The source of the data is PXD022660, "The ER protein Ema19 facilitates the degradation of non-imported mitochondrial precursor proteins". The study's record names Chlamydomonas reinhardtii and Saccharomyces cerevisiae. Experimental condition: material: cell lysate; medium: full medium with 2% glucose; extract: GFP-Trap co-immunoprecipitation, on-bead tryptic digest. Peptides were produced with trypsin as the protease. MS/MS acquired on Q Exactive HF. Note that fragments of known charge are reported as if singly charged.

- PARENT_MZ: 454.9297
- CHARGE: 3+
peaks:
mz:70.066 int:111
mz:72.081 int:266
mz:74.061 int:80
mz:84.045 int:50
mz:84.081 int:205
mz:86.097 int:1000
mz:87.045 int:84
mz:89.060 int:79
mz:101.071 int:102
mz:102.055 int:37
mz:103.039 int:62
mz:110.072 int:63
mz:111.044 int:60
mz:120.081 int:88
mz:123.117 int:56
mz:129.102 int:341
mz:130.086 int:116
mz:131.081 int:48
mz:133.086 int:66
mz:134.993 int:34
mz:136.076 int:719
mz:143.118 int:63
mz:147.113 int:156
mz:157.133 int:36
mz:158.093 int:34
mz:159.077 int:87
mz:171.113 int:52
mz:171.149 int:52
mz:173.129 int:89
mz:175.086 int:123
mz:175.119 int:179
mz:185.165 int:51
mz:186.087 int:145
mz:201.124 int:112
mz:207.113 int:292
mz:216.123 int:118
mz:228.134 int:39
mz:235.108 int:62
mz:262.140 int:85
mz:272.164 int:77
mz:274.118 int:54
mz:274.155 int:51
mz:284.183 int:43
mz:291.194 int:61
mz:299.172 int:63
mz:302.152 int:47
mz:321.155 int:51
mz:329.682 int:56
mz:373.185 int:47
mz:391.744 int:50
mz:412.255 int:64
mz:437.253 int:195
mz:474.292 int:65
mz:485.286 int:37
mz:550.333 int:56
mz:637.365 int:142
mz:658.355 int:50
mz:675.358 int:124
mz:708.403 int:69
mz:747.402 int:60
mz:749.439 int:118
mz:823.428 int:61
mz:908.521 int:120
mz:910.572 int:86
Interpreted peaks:
| m/z | ion |
|---|---|
| 175.12 | y1 |
| 437.25 | y3 |
| 550.33 | y4 |
| 637.37 | y5 |
| 708.40 | y6 |
| 823.43 | y7 |
| 171.11 | b2 |
| 299.17 | b3 |
| 412.26 | b4 |
| 158.09 | y1-NH3 |
| 321.16 | y2-NH3 |
| 908.52 | b9-H2O |
| 143.12 | a2 |
| 131.08 | AS-CO internal |
| 159.08 | AS internal |
| 173.13 | SI-CO internal |
| 186.09 | GQ internal |
| 201.12 | SI internal |
| 72.08 | imm V |
| 84.05 | imm Q-NH3 |
| 84.08 | imm K-NH3 |
| 86.10 | imm L/I |
| 101.07 | imm Q |
| 136.08 | imm Y |
Best match: LGQLKDASIVYR
Est. probability: 99%
PTMs: none; Formula: C61H103N17O18; Calculated monoisotopic mass: 1361.7667 Da; Intensity explained: 55%; Bonds covered: 9 of 11; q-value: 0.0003; Taxon: Saccharomyces cerevisiae; Precursor neutral mass: 1361.767 Da